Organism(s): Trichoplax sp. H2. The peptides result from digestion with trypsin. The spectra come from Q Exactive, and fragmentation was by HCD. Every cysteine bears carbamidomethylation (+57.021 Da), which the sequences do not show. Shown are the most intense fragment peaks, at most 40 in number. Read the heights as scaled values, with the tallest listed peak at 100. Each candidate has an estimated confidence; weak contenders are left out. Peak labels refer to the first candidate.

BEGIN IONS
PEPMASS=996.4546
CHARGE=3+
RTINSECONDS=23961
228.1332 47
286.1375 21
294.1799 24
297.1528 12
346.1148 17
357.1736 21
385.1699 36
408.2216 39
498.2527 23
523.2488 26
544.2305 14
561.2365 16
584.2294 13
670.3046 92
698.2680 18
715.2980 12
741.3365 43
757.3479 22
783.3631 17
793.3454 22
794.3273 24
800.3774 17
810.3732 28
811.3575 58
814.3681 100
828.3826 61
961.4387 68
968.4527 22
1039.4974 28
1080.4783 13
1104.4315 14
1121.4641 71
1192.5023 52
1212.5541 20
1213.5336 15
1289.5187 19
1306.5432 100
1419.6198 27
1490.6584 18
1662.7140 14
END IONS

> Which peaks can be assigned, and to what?
228.13 b2, 286.14 int(LGD), 294.18 y2, 297.15 b3-H2O, 346.11 int(NAC), 357.17 int(GELG), 385.17 int(PTGE), 408.22 y3, 498.25 int(PTGEL), 523.25 y4, 544.23 b5, 561.24 y9²⁺, 584.23 b6-NH3, 698.27 b8-NH3, 715.30 b8, 757.35 y6, 810.37 b9-H2O, 811.36 b9-NH3, 814.37 y7, 828.38 b9, 961.44 y8, 1080.48 y20²⁺, 1104.43 y9-NH3, 1121.46 y9, 1192.50 y10, 1289.52 y11-NH3, 1306.54 y11, 1419.62 y12, 1490.66 y13, 1662.71 y15

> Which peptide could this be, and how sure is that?
NLSNDGGGLPTGELGDAINACFGSFDNFK - 0.99

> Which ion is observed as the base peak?
The peak at m/z 1306.5432 is y11: the last 11 residues (NACFGSFDNFK), charge 1+.